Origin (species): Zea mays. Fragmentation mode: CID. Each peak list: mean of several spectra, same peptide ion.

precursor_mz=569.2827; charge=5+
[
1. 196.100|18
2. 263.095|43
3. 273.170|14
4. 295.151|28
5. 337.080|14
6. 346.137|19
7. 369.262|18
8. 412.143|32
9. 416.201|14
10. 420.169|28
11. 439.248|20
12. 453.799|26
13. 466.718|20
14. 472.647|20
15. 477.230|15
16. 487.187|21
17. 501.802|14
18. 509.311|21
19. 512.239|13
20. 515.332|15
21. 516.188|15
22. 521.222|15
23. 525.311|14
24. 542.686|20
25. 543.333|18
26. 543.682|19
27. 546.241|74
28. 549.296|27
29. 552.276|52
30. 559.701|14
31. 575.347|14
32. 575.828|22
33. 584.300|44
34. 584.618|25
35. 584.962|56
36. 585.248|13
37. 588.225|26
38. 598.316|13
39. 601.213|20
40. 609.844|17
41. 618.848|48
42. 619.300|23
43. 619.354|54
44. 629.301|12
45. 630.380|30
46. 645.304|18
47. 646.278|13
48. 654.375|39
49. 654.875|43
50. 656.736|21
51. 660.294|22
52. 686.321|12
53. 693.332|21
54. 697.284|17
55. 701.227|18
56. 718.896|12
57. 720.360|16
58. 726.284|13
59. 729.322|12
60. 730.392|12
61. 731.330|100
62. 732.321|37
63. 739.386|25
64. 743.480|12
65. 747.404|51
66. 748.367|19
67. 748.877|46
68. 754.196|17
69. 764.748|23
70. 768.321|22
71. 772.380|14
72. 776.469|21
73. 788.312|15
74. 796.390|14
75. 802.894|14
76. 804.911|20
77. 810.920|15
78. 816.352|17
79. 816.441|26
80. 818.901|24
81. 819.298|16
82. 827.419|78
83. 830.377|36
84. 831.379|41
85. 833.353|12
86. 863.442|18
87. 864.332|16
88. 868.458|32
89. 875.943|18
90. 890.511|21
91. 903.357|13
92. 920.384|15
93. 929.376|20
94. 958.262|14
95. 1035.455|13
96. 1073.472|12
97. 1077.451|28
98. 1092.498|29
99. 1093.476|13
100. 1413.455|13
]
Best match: GQGHGFFVFDPC(cam)GEASDQLIHVIRR
Confidence in the match: 0.90
Formula: C126H188N38O36S | Intensity explained: 32% | Order not shown by the fragments: G1-F7, F9-D10, D17-Q18, L19-R25
Explained peaks:
453.799 → y7 2+
575.347 → y9 2+ +DQ
618.848 → y10 2+ +S
654.375 → y11 2+ +A
718.896 → y12 2+ +E
747.404 → y13 2+ +G
827.419 → y14 2+ +C(cam)
875.943 → y15 2+ +P
584.300 → y15 3+
731.330 → b7
830.377 → b8 +V
1092.498 → b10 +FD
768.321 → b14 2+
776.469 → y6-NH3
509.311 → y8-NH3 2+
609.844 → y10-H2O 2+
818.901 → y14-NH3 2+
1073.472 → b20-NH3 2+
369.262 → int VIR
619.354 → y10 2+ 13C
654.875 → y11 2+ 13C
732.321 → b7 13C